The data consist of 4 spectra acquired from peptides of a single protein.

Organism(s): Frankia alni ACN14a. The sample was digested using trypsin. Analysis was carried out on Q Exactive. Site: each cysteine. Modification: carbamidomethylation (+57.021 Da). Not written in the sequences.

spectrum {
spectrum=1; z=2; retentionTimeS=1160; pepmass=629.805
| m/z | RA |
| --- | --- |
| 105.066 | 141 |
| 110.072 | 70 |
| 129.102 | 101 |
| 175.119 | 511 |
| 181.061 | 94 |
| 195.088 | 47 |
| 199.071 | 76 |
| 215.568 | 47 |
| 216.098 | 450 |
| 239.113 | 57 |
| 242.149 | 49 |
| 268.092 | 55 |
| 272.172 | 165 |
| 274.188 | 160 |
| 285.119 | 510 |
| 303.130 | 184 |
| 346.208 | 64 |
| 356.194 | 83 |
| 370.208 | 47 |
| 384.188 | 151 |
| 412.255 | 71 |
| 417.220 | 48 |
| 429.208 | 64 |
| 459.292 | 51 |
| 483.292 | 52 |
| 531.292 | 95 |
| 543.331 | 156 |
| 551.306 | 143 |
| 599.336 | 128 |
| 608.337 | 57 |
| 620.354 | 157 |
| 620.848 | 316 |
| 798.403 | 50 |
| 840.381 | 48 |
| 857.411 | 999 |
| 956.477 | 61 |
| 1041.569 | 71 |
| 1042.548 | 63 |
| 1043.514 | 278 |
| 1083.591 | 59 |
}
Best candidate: SQSVPNDNIER
Match confidence: 0.99
Other contenders: none
Interpreted peaks: {"y7": 857.411, "y1": 175.119, "b3-H2O": 285.119, "b2": 216.098, "y9": 1043.514, "b3": 303.130, "b4-H2O": 384.188, "y4": 531.292, "b2-NH3": 199.071, "y7++": 429.208, "y8": 956.477, "y7-NH3": 840.381}

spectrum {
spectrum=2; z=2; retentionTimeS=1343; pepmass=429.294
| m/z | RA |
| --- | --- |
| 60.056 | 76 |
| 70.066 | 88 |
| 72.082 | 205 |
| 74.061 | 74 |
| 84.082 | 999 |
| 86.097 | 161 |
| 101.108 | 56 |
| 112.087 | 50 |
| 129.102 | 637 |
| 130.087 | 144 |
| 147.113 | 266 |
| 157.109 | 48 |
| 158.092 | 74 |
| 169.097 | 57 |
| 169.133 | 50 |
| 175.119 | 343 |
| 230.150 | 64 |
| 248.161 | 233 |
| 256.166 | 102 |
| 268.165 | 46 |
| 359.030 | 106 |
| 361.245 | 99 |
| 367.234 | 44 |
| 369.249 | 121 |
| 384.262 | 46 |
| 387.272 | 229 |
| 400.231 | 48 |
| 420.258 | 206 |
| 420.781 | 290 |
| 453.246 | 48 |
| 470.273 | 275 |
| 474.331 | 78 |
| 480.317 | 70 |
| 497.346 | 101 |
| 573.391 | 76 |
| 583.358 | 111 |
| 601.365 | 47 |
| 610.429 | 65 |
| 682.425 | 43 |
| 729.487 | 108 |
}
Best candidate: KGVVLLTK
Match confidence: 0.99
Other contenders: none
Interpreted peaks: {"immonium K-NH3": 84.082, "y1-H2O": 129.102, "precursor-NH3++": 420.781, "y1": 147.113, "y2": 248.161, "immonium V": 72.082, "immonium L/I": 86.097, "y1-NH3": 130.087, "internal GVVL": 369.249, "y7": 729.487, "internal GVV": 256.166, "b5": 497.346, "y3": 361.245, "y4": 474.331, "immonium T": 74.061, "b5-NH3": 480.317, "b6": 610.429, "y2-H2O": 230.150, "b2-NH3": 169.097, "a1": 101.108, "b4": 384.262, "b3-NH3": 268.165, "b4-NH3": 367.234}
Further peaks fit a co-eluting peptide: RVVDLVR, charge 2, m/z 428.77; its peaks: y1 175.119, y3 387.272, b4 470.273, b5 583.358, y5 601.365, b6 682.425

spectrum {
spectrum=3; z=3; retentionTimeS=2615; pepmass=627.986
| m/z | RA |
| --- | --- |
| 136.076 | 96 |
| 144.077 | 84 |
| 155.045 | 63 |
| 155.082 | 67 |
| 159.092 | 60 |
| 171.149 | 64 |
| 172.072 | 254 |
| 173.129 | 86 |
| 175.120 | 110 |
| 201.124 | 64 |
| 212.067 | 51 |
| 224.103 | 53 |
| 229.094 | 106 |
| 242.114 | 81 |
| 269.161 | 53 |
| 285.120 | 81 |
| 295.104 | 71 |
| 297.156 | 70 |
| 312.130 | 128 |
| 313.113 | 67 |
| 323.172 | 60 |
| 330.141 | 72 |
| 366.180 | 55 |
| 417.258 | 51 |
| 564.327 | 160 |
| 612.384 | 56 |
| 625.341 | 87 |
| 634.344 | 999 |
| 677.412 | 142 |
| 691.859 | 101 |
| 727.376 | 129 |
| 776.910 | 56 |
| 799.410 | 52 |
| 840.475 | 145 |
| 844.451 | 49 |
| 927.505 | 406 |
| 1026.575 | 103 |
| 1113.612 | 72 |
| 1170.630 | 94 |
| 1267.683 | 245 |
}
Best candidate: NGGTVADPGSVSYLFNRK
Match confidence: 0.99
Other contenders: none
Interpreted peaks: {"y11++": 634.344, "y7": 927.505, "b2": 172.072, "y11": 1267.683, "y4": 564.327, "y6": 840.475, "y5": 677.412, "y13++": 727.376, "b4-H2O": 312.130, "b3": 229.094, "y8": 1026.575, "y12++": 691.859, "immonium Y": 136.076, "y10": 1170.630, "y11-H2O++": 625.341, "internal TV-CO": 173.129, "a2": 144.077, "internal PGS": 242.114, "y9": 1113.612, "b4": 330.141, "b4-NH3": 313.113, "internal PG": 155.082, "internal TV": 201.124, "b2-NH3": 155.045, "y14++": 776.910, "internal PGS-H2O": 224.103, "b3-NH3": 212.067, "y3": 417.258}

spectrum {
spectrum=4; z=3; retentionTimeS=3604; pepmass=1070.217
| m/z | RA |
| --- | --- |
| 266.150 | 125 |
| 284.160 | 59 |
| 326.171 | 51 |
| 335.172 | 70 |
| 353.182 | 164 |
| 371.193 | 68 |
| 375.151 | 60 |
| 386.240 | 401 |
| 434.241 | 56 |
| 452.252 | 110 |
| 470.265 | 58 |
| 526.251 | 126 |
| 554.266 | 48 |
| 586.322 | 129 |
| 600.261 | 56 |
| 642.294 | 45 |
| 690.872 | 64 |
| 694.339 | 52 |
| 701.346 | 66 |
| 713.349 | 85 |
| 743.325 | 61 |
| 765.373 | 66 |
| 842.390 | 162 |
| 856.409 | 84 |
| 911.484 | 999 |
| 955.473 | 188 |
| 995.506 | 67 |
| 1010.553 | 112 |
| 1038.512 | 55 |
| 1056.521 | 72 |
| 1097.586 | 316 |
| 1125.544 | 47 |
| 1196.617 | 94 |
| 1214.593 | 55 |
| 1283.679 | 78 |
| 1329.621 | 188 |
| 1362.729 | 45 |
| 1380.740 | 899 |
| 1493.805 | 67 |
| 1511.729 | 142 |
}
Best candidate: VAAGDADLEITSADISWLPSVSVPLDAEPAAK
Match confidence: 0.99
Other contenders: none
Interpreted peaks: {"y9": 911.484, "y14": 1380.740, "y4": 386.240, "y11": 1097.586, "b14": 1329.621, "b10": 955.473, "b9": 842.390, "b16-H2O": 1511.729, "y6": 586.322, "internal PLDAE": 526.251, "internal PSV-H2O": 266.150, "y10": 1010.553, "b8": 713.349, "y13": 1283.679, "b11": 1056.521, "internal PSVS": 371.193, "y7": 701.346, "y14++": 690.872, "internal TSAD": 375.151, "internal PSV": 284.160, "internal PSVSV": 470.265, "b7": 600.261, "b13": 1214.593, "b11-H2O": 1038.512, "internal PLD": 326.171, "b12-H2O": 1125.544}

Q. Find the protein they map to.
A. Probable transcriptional regulatory protein FRAAL2138 (FRAAL2138, Q0RNU9).

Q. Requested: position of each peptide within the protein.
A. SQSVPNDNIER (58-68), NGGTVADPGSVSYLFNRK (121-138), KGVVLLTK (138-145), VAAGDADLEITSADISWLPSVSVPLDAEPAAK (187-218).

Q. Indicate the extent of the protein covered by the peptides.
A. 68 of 251 residues; coverage 27%.